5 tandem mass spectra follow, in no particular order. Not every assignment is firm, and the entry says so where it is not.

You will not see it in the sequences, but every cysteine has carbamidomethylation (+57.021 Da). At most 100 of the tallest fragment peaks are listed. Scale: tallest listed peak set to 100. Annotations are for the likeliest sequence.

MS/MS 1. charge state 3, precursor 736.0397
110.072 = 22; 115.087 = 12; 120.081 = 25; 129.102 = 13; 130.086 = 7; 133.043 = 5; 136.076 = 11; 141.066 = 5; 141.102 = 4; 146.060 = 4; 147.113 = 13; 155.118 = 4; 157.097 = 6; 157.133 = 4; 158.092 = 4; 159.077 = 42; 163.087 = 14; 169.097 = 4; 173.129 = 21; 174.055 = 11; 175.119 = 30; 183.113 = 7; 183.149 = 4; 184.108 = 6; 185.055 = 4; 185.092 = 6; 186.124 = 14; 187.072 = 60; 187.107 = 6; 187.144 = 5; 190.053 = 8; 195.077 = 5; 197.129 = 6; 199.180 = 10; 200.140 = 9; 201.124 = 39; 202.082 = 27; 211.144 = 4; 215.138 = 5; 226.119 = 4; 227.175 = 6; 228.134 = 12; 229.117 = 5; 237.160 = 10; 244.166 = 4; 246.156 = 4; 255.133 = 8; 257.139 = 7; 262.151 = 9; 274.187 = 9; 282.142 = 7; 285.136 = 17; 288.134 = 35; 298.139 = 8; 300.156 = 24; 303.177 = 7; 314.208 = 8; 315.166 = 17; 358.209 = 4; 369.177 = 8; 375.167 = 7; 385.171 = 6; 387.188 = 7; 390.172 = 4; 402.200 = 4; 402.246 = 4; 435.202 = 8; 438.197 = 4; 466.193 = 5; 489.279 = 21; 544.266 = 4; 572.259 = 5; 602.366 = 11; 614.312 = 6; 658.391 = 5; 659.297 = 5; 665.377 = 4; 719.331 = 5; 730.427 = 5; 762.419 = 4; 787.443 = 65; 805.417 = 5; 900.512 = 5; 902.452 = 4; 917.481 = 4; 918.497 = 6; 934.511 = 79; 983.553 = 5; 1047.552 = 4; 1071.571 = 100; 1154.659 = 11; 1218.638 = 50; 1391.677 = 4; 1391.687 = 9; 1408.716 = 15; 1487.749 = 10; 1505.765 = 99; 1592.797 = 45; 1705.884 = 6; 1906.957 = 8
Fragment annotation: Imm-H = 110.072; Imm-F = 120.081; internal-SP-28 = 157.097; y(1)-17 = 158.092; a(2) = 159.077; internal-SV-18 = 169.097; internal-LS-28 = 173.129; y(1) = 175.119; internal-LS-18 = 183.113; internal-SP = 185.092; b(2) = 187.072; internal-SV = 187.107; internal-NL-28 = 200.140; internal-LS = 201.124; internal-SN = 202.082; internal-NL = 228.134; internal-FH-28 = 257.139; b(3)-18 = 282.142; internal-FH = 285.136; internal-PW[+3.9949] = 288.134; b(3) = 300.156; y(2) = 303.177; internal-LSN = 315.166; b(4)-18 = 369.177; internal-SPW[+3.9949] = 375.167; b(4) = 387.188; internal-SNLS = 402.200; y(3) = 402.246; internal-PW[+3.9949]F = 435.202; y(4) = 489.279; internal-PW[+3.9949]FH = 572.259; y(5) = 602.366; b(6) = 614.312; internal-PW[+3.9949]FHF = 719.331; y(6) = 730.427; y(7) = 787.443; y(8)-17 = 917.481; y(8) = 934.511; y(9) = 1071.571; y(10) = 1218.638; y(11)-17 = 1391.687; y(11) = 1408.716; y(12)-18 = 1487.749; y(12) = 1505.765; y(13) = 1592.797; y(14) = 1705.884; y(16) = 1906.957
Proposed sequence: DALSNLSPW[+3.9949]FHFGQISVQR, 90%

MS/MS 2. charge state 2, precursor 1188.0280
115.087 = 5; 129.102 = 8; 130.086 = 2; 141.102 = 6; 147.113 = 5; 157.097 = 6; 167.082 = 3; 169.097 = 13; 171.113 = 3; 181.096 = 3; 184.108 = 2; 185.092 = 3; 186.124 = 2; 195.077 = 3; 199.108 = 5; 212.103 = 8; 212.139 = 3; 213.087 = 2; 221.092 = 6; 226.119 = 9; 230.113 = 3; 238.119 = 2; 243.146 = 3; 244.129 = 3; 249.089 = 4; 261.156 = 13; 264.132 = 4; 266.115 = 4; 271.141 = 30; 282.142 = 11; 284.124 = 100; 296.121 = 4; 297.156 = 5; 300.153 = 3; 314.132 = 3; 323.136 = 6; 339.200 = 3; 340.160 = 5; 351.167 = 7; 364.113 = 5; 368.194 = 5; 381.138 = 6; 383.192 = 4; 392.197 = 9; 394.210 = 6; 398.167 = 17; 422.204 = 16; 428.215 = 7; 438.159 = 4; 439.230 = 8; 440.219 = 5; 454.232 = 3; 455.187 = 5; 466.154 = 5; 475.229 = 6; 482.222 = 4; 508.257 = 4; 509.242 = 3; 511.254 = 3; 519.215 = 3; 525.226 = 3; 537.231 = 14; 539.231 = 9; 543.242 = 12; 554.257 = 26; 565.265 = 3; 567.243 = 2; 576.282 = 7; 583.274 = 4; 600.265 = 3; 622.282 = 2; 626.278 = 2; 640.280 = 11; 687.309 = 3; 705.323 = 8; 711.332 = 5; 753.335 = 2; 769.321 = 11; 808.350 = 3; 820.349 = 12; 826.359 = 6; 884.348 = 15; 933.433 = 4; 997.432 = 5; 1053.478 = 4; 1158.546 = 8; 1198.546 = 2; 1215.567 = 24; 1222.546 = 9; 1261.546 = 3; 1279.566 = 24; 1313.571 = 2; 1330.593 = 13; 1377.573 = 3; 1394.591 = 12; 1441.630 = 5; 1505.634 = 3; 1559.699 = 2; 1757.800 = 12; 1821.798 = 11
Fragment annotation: a(2) = 129.102; y(1)-17 = 130.086; y(1) = 147.113; b(2) = 157.097; a(3) = 243.146; y(2)-17 = 244.129; y(2) = 261.156; b(3) = 271.141; internal-PAD = 284.124; internal-PTT = 300.153; internal-DPT = 314.132; internal-GNPA = 340.160; b(4)-17 = 351.167; b(4) = 368.194; y(3) = 392.197; internal-NPAD = 398.167; b(5)-17 = 422.204; internal-PTTQ = 428.215; b(5) = 439.230; internal-PQID = 454.232; internal-PADPT = 482.222; b(6)-17 = 537.231; y(4) = 539.231; internal-PTTQN[+0.9840] = 543.242; b(6) = 554.257; y(5)-64 = 576.282; internal-PQIDE = 583.274; internal-PTTQN[+0.9840]G = 600.265; y(5) = 640.280; y(6)-64 = 705.323; y(6) = 769.321; y(7)-64 = 820.349; y(7) = 884.348; y(8)-64 = 933.433; y(8) = 997.432; y(10)-64 = 1158.546; y(11)-64 = 1215.567; y(10) = 1222.546; y(11)-18 = 1261.546; y(11) = 1279.566; y(12)-64 = 1330.593; y(12)-17 = 1377.573; y(12) = 1394.591; y(13)-17 = 1505.634; y(14)-64 = 1559.699; y(16)-64 = 1757.800; y(16) = 1821.798
Proposed sequence: VGNPADPTTQN[+0.9840]GPQIDETM[+15.9949]MNK, 95%

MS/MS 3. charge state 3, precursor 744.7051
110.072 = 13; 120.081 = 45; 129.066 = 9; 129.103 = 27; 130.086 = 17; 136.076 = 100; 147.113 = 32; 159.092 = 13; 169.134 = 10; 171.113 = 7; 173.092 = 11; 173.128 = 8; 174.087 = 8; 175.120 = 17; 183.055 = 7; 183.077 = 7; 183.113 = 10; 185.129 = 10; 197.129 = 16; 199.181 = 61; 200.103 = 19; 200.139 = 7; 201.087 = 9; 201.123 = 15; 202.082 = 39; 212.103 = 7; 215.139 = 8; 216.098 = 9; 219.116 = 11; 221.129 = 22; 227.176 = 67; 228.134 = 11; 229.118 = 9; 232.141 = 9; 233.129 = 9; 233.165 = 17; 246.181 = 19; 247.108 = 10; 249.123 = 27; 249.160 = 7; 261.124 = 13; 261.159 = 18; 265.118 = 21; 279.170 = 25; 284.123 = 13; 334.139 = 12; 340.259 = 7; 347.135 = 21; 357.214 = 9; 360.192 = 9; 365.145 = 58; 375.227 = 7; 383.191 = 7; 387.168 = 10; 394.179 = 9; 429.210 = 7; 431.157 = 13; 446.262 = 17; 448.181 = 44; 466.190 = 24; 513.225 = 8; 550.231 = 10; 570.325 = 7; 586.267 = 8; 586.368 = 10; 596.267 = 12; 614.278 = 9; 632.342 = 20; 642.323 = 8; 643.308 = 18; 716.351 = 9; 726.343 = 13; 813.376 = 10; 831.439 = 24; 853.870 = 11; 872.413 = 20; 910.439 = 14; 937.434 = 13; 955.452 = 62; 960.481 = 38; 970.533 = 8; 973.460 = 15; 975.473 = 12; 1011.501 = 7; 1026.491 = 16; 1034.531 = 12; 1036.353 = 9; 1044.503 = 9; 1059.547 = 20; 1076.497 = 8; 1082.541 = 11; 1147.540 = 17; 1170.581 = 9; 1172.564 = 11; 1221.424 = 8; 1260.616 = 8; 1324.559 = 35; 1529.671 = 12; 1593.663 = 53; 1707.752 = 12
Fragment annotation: y(1)-18 = 129.103; y(1)-17 = 130.086; Imm-Y = 136.076; y(1) = 147.113; Imm-W = 159.092; a(2) = 169.134; b(2) = 197.129; y(2) = 246.181; internal-PAD = 284.123; y(3)-18 = 357.214; b(3) = 360.192; y(3) = 375.227; internal-WAE = 387.168; internal-QTAQ = 429.210; y(4) = 446.262; internal-PADTQT = 614.278; y(5) = 632.342; b(6) = 643.308; b(7)-18 = 726.343; y(7) = 831.439; b(8) = 872.413; b(9)-18 = 955.452; y(8) = 960.481; b(9) = 973.460; b(10)-18 = 1026.491; b(10) = 1044.503; y(9) = 1059.547; y(10)-17 = 1170.581; b(11) = 1172.564
Proposed sequence: VPYPADTQTAQVEAQWAEVK at M+1, 99%

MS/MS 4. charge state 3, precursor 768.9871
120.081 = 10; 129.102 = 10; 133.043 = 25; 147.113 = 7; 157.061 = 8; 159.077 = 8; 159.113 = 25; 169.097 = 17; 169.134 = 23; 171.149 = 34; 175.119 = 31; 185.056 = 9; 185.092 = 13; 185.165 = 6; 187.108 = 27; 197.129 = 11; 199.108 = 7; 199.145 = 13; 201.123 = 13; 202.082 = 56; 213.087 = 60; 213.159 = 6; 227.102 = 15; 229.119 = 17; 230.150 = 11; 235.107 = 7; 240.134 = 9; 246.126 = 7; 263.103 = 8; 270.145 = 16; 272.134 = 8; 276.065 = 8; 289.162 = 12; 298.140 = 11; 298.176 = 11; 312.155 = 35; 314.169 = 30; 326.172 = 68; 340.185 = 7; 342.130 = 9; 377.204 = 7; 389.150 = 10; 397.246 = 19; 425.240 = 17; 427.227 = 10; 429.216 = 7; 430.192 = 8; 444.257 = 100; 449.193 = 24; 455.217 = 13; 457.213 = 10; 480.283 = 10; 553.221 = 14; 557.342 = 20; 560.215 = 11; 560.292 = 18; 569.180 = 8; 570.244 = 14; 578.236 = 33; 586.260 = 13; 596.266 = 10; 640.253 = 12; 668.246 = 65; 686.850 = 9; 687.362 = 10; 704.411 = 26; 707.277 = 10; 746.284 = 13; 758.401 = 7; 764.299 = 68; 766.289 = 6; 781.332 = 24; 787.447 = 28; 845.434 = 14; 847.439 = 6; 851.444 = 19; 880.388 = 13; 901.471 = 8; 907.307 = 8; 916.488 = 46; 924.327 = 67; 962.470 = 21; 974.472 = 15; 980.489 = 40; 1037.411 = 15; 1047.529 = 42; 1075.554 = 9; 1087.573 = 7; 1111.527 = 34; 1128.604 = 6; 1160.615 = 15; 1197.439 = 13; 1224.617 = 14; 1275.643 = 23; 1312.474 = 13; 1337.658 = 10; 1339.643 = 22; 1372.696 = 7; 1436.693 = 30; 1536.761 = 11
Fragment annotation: Imm-C(cam) = 133.043; a(2) = 159.113; b(2)-18 = 169.097; y(1) = 175.119; b(2) = 187.108; a(3) = 230.150; b(3)-18 = 240.134; y(2)-17 = 272.134; y(2) = 289.162; internal-LDC = 389.150; y(3) = 449.193; b(6) = 553.221; y(4) = 578.236; a(7) = 640.253; b(7) = 668.246; y(5) = 707.277; y(6)-18 = 746.284; y(6) = 764.299; b(8) = 781.332; y(7)-17 = 907.307; y(7) = 924.327; y(8) = 1037.411; y(9) = 1197.439; y(10) = 1312.474
Proposed sequence: VSADGVDIVLDCLCGEECNR, carrying an aluminium ion in place of three protons (+23.958 Da) at an undetermined site, 90%

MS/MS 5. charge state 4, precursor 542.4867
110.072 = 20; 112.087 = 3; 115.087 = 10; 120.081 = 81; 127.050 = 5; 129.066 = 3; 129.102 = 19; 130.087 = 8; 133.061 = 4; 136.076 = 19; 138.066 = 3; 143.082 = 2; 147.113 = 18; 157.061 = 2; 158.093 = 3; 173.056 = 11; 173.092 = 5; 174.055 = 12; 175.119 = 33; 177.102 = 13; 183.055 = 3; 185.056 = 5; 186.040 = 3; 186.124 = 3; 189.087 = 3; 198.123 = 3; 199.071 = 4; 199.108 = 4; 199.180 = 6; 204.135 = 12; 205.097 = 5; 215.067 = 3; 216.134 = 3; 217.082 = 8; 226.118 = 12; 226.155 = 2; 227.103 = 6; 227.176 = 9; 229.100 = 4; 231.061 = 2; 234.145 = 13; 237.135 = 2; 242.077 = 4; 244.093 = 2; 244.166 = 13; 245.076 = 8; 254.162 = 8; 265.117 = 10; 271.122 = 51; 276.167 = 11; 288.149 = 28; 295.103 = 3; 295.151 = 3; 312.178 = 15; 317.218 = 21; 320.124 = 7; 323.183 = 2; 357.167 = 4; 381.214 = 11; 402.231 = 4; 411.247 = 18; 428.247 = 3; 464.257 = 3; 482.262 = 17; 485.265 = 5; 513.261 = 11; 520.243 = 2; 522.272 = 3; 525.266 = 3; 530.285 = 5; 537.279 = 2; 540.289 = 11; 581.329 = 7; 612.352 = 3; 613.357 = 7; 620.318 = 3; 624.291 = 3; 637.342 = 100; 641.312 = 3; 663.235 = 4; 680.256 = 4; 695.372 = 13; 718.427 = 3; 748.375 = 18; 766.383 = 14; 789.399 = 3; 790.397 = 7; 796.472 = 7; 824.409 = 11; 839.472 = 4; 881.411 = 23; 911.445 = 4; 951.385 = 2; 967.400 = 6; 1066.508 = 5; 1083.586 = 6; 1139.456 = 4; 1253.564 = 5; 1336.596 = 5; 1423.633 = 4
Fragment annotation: nothing assigned
Proposed sequence: unknown

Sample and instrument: Organisms in this study: Spodoptera frugiperda and Trichoplusia ni. The proteins underwent trypsin digestion. Where isotope peaks gave a fragment's charge, it was converted to its singly charged m/z.